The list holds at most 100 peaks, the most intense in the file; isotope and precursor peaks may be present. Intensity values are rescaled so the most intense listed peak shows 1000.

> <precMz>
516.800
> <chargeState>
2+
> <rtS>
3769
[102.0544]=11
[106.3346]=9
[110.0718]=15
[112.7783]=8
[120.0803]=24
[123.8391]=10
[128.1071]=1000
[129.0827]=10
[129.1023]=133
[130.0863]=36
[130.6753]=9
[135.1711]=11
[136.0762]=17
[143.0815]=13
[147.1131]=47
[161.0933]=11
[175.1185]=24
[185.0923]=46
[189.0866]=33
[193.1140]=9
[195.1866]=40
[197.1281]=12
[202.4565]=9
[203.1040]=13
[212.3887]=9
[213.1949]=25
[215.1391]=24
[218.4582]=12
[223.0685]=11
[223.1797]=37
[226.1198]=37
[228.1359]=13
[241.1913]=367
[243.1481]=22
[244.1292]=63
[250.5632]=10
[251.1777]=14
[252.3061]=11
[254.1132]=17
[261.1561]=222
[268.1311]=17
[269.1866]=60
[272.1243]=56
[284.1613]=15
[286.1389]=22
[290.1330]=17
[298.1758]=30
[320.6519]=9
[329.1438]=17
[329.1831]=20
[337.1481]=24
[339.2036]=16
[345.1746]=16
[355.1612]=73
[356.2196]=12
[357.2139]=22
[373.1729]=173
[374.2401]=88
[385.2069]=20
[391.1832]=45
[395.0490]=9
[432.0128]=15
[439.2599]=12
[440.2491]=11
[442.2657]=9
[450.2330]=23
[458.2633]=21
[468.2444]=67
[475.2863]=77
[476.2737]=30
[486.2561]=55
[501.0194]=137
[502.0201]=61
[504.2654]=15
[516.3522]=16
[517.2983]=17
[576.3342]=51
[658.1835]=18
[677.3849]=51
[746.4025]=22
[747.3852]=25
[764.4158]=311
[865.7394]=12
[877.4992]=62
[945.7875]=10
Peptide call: [Acetyl]-IISTTTLNK
Chance of being right: 99%
Also possible: n/a
Modifications: acetylation on the N-terminus
Chemical formula: C45H81N11O16
Calculated monoisotopic mass: 1031.5863 Da
Backbone bonds with an ion: 8 of 8
Precursor neutral mass: 1031.585 Da
Residues the ladder does not order: none
Annotated peaks:
128.1071: a1
241.1913: a2
764.4158: y7
261.1561: y2
129.1023: y1-H2O
374.2401: y3
475.2863: y4
244.1292: y2-NH3
877.4992: y8
269.1866: b2
272.1243: internal-STT-H2O
576.3342: y5
677.3849: y6
147.1131: y1
185.0923: internal-TT-H2O
391.1832: internal-STTT
130.0863: y1-NH3
189.0866: internal-ST
747.3852: y7-NH3
215.1391: internal-TL
746.4025: y7-H2O
357.2139: y3-NH3
458.2633: y4-NH3
329.1831: internal-TLN
290.1330: internal-STT
251.1777: b2-H2O
228.1359: internal-LN
203.1040: internal-TT
197.1281: internal-TL-H2O
356.2196: b3
161.0933: internal-ST-CO

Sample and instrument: Sample from Homo sapiens. Digested with trypsin. Precursors were fragmented using HCD.